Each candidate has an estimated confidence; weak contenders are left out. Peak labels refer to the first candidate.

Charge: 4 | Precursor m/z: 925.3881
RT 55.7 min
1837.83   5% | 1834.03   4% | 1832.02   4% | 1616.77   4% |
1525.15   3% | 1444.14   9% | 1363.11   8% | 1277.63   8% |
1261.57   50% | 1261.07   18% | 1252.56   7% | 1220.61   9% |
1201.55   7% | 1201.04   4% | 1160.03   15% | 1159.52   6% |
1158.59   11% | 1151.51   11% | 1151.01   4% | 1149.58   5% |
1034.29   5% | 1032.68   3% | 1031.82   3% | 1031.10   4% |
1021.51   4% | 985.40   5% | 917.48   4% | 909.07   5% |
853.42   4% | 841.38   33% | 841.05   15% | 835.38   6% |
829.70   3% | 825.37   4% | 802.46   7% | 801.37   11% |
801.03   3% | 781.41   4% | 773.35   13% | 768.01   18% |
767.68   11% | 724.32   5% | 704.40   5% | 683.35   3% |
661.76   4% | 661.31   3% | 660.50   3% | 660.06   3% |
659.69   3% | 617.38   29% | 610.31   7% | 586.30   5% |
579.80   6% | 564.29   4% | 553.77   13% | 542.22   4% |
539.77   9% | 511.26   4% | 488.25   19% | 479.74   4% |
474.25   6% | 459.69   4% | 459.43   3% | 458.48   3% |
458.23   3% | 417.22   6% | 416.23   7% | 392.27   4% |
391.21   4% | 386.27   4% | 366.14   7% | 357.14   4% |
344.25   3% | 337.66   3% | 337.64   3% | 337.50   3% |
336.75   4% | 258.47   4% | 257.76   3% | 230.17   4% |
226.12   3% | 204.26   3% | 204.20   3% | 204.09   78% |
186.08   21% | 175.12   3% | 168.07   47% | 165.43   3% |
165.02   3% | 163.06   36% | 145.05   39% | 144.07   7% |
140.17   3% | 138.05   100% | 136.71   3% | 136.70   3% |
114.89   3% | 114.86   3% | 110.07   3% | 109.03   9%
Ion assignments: 175.12 y1, 417.22 y4, 564.29 y5, 724.32 y6, 825.37 y7, 985.40 y8, 386.27 b1, 781.41 b4, 391.21 b4^2, 488.25 b6^2, 553.77 b7^2, 610.31 b8^2, 479.74 b6-17^2, 138.05 HexNAc fragment, 144.07 HexNAc fragment, 168.07 HexNAc-2H2O, 186.08 HexNAc-H2O, 204.09 HexNAc, 366.14 HexHexNAc, 773.35 Y0^3, 841.05 Y1^3, 1159.52 Y0^2, 1261.07 Y1^2, 110.07 immonium H, 230.17 tag ion, 841.38 Y1^3 M+1, 1160.03 Y0^2 M+1, 1261.57 Y1^2 M+1
Sequence: (tmt)-RHEEGHMLN(HexNAc2Hex6)C(cam)TC(cam)FGQGR as its M+2 isotope
Match probability: 90%
Elemental formula: C143[13C]4H235N34[15N]O69S3
Bond coverage: 11 of 16
Protein: Fibronectin (Fn1, P11276)
Protein positions: 534-550
Precursor neutral mass: 3697.523 Da (M+2 peak)

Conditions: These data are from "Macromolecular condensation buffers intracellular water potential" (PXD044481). The origin of the sample is Mus musculus. The sample: material: primary lung fibroblasts; tmt channels: control, hypoosmotic, hyperosmotic, low temperature, high temperature (duplicates) mixed in one run. The proteins underwent trypsin digestion. Data were collected with HCD fragmentation on Q Exactive.